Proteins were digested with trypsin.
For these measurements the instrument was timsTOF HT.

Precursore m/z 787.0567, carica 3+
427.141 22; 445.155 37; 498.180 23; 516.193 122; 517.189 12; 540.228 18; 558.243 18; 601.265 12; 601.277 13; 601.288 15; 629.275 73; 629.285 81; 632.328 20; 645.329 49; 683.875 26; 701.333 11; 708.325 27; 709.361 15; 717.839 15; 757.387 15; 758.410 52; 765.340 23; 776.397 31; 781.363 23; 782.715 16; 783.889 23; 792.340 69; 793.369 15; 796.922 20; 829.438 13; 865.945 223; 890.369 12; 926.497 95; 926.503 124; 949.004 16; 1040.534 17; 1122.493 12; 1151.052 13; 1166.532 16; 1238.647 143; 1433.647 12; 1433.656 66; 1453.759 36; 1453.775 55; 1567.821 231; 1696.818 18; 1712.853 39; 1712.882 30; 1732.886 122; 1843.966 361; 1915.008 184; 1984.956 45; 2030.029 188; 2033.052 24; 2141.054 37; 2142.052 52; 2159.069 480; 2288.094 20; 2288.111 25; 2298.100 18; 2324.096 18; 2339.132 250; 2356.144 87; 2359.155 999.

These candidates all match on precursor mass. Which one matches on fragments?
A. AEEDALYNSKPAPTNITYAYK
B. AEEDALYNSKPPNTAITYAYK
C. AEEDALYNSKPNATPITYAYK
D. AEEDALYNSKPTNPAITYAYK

Best fit: D

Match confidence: very strong
Labelled peaks: y5+ (645.329), y6+ (758.410), y7+ (829.438), y8+ (926.497), y9+ (1040.534), y11+ (1238.647), y12++ (683.875), y13+ (1453.775), y14+ (1567.821), y15++ (865.945), y16+ (1843.966), y17+ (1915.008), y18+ (2030.029), y19+ (2159.069), y20+ (2288.111), b4+ (445.155), b5+ (516.193), b6+ (629.275), b7+ (792.340), b13+ (1433.656), y15-H2O+ (1712.853), y17-H2O++ (949.004), y19-H2O+ (2141.054), y19-NH3+ (2142.052), b4-H2O+ (427.141), b5-H2O+ (498.180), b11-NH3++ (601.277), b13-H2O++ (708.325), b16-H2O+ (1696.818), a6+ (601.288), p+ (2359.155)